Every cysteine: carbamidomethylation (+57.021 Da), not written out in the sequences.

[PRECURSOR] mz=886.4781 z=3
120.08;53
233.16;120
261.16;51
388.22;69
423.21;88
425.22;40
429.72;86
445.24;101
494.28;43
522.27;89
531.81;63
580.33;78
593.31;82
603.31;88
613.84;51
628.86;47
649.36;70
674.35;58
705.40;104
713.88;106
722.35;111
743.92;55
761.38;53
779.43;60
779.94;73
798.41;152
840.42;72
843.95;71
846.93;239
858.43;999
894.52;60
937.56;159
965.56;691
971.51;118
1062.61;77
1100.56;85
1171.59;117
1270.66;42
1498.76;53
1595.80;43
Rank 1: FIPRPPSVAPPPMVAEIPSAGTGPGSK
Est. probability: 99%
Close rivals: -
Modifications: none
Molecular formula: C121H193N31O34S
Mass error: +2.9 ppm
Bonds covered: 16 of 26
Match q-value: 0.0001
Species: Homo sapiens
Residues whose order the peaks leave open: F1-I2, P3-V8, G21-T22, P24-K27
Peak assignments:
y10: 858.43
b9: 965.56
y18 2+: 846.93
a9: 937.56
y17 2+: 798.41
a2: 233.16
y11: 971.51
y13: 1171.59
y5: 445.24
internal PPPMV: 522.27
internal PPPM: 423.21
y7: 603.31
y10 2+: 429.72
y12: 1100.56
internal PPPMVA: 593.31
b11 2+: 580.33
b10: 1062.61
b15 2+ isotope: 779.94
y10-H2O: 840.42
b16 2+: 843.95
y4: 388.22
b10 2+: 531.81
b8: 894.52
b15 2+: 779.43
y8: 674.35
b14 2+: 743.92
y9: 761.38
F immonium: 120.08
y16: 1498.76
b2: 261.16
b12 2+: 628.86
y17: 1595.80
y14: 1270.66
internal PPMV: 425.22

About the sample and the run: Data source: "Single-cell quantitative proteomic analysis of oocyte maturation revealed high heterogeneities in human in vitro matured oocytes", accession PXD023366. Biological source: Homo sapiens. Sample details: material: oocyte (single cell); time: germinal vesicle stage; treatment: none (immature). Protease used: trypsin. Setup: Q Exactive HF, HCD.